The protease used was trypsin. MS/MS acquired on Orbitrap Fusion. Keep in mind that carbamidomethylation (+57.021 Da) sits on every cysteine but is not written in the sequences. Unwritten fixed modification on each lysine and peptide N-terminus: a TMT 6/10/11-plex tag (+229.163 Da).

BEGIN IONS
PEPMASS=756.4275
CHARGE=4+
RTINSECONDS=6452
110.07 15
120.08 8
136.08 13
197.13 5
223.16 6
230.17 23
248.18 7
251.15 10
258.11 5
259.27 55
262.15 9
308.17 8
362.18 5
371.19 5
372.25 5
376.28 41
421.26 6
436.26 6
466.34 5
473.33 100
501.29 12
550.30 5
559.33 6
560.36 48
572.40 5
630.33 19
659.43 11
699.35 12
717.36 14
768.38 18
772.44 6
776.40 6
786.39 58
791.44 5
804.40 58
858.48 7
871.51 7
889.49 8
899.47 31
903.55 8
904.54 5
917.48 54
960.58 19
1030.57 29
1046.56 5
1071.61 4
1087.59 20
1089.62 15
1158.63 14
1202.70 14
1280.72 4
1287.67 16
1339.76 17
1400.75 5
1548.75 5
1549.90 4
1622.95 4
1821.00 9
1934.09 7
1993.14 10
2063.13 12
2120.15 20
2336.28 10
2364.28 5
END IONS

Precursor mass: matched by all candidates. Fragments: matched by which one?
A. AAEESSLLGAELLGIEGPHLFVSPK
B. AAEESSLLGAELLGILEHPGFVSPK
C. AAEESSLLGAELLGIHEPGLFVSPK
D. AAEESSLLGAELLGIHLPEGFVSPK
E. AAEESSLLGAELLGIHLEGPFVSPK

Choose E, AAEESSLLGAELLGIHLEGPFVSPK. Series b and y, matched ions: 19 for A, 21 for B, 21 for C, 23 for D and 27 for E.

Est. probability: 99%
Marked peaks:
| m/z | ion |
|---|---|
| 473.33 | y(2) |
| 786.39 | b(6)-H2O |
| 804.40 | b(6) |
| 917.48 | b(7) |
| 560.36 | y(3) |
| 376.28 | y(1) |
| 899.47 | b(7)-H2O |
| 1030.57 | b(8) |
| 230.17 | cleaved tag |
| 2120.15 | b(19) |
| 1087.59 | b(9) |
| 630.33 | b(4) |
| 960.58 | y(7) |
| 1339.76 | y(10) |
| 1287.67 | b(11) |
| 110.07 | Imm-H |
| 1089.62 | y(8) |
| 1158.63 | b(10) |
| 1202.70 | y(9) |
| 717.36 | b(5) |
| 501.29 | b(3) |
| 699.35 | b(5)-H2O |
| 2063.13 | b(18) |
| 659.43 | y(4) |
| 1993.14 | y(17) |
| 251.15 | int(IH) |
| 2336.28 | a(21) |
| 1821.00 | b(16) |
| 308.17 | int(GIH) |
| 120.08 | Imm-F |
| 903.55 | y(6) |
| 889.49 | a(7) |
| 1934.09 | b(17) |
| 776.40 | a(6) |
| 421.26 | int(LGIH) |
| 223.16 | int(IH-CO) |
| 372.25 | b(2) |
| 1400.75 | b(12) |
| 258.11 | int(GAE) |
| 2364.28 | b(21) |
| 371.19 | int(LGAE) |
| 1071.61 | y(8)-H2O |
| 1622.95 | y(13) |